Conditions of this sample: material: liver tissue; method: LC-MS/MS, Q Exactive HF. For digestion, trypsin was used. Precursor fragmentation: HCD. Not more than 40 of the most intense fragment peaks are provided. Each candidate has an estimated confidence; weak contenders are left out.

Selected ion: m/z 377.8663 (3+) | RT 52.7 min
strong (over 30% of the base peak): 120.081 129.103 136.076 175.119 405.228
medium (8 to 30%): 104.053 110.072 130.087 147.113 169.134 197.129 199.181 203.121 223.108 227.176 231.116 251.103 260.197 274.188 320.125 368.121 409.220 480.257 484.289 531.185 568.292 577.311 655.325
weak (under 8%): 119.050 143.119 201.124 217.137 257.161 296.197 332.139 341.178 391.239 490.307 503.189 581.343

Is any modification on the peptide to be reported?
Modifications to report: none.

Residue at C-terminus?
R (arginine).

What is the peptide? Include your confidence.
{"LISYSYMVR": "very strong"}

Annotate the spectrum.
{"104.053": "imm(M)", "136.076": "imm(Y)", "175.119": "y1", "199.181": "a2", "201.124": "int(IS)", "203.121": "int(MV-28)", "223.108": "int(SY-28)", "227.176": "b2", "231.116": "int(MV)", "251.103": "int(SY)", "257.161": "y2-17", "274.188": "y2", "296.197": "b3-18", "405.228": "y3", "568.292": "y4", "655.325": "y5"}
Probable co-eluting peptide: HDDYLVMLK (3+, m/z 378.53): y1 147.113, y2 260.197, b3 368.121, y3 391.239, y4 490.307, b4 531.185